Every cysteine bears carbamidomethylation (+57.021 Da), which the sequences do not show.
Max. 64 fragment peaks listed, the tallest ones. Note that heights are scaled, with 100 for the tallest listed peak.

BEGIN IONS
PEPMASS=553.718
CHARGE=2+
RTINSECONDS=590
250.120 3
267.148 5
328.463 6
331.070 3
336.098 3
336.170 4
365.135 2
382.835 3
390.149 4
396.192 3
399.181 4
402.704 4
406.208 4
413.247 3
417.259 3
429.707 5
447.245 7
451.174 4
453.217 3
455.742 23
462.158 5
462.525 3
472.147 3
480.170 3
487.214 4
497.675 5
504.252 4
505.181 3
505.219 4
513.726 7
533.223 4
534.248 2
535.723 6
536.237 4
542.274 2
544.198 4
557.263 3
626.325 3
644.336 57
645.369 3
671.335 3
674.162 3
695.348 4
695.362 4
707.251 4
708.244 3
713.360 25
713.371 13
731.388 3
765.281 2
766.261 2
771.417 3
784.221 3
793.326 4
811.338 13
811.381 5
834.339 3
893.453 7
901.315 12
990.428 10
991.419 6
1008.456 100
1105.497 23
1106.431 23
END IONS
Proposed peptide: S(+79.97)KS(+79.97)PASVDR [90%]
Modified residues: phosphorylation on S1 and phosphorylation on S3
Theoretical neutral mass: 1105.4206 Da
Backbone bonds with an ion: 2 of 8
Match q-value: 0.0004
Precursor neutral mass: 1105.421 Da
Peak identities:
- y6, 644.336
- y7, 811.338
- y6-H2O, 626.325
- y7-H3PO4, 713.360
- y7-H2O, 793.326
- b8-H3PO4, 834.339
- p, 1106.431
- int(S(+79.97)PA), 336.098

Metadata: The sample comes from Homo sapiens. Protein cleavage by trypsin.